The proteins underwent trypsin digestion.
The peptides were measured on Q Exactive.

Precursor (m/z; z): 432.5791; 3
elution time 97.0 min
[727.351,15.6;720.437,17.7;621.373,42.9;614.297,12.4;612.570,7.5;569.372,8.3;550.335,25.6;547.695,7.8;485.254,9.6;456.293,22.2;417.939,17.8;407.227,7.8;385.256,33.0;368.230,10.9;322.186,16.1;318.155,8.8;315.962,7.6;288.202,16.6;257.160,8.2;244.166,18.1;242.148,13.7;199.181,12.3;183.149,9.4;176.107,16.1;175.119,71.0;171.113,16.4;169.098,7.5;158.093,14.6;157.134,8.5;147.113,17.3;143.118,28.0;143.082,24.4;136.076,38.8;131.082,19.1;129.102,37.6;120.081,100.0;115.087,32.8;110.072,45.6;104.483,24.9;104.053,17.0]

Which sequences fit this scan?
LAHYNAGLAPLR
P(correct): 99%
Not ruled out: none

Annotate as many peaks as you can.
H immonium: 110.072
Y immonium: 136.076
a2: 157.134
y1-NH3: 158.093
y1: 175.119
AGL internal: 242.148
y2: 288.202
b3: 322.186
y3-NH3: 368.230
y3: 385.256
y4: 456.293
b4: 485.254
y5: 569.372
b7: 727.351

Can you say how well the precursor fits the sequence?
The error is +0.7 ppm relative to the theoretical m/z of 432.5788.

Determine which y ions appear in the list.
y1, y2, y3, y4 and y5.

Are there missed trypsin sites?
None were missed.

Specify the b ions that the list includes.
b3, b4 and b7.